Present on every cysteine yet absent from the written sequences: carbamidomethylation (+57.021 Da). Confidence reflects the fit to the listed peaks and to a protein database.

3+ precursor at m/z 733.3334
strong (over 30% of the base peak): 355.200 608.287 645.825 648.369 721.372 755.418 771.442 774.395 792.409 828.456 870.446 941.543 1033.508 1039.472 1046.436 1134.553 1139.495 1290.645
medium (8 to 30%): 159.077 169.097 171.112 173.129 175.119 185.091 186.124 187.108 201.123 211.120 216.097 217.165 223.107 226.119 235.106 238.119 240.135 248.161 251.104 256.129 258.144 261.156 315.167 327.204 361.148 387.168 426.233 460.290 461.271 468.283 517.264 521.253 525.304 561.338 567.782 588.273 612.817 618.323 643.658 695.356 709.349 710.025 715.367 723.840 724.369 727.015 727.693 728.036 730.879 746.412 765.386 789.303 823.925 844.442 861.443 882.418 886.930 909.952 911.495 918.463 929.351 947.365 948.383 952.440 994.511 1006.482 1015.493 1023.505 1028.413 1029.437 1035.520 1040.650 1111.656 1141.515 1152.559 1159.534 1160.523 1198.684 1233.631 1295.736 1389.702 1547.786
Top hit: DFTCHQGTVLSCAISSDATK, 0.99
Calculated mass: 2196.9780 Da
Precursor error: +0.2 ppm
Bonds covered: 10 of 19
Protein match: Apoptotic protease-activating factor 1 (Apaf1, O88879)
Location: 1080-1099
Taxon: Mus musculus
Measured neutral mass: 2196.978 Da
Identified fragments: 248.161 (y2), 521.253 (y5), 608.287 (y6), 721.372 (y7), 792.409 (y8), 952.440 (y9), 1039.472 (y10), 1152.559 (y11), 789.303 (b6), 947.365 (b8), 1046.436 (b9), 1159.534 (b10), 774.395 (y8-H2O), 1134.553 (y11-H2O), 567.782 (y11-H2O²⁺), 1233.631 (y12-H2O), 929.351 (b8-H2O), 1028.413 (b9-H2O), 1141.515 (b10-H2O), 235.106 (a2), 240.135 (int GTV-H2O), 258.144 (int GTV)

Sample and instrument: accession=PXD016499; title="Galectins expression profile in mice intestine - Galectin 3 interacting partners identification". The sample material stems from Mus musculus. Sample conditions: strain: C57BL/6; material: jejunum enterocytes. Enzymatic digestion was performed using trypsin. Fragmentation method: HCD.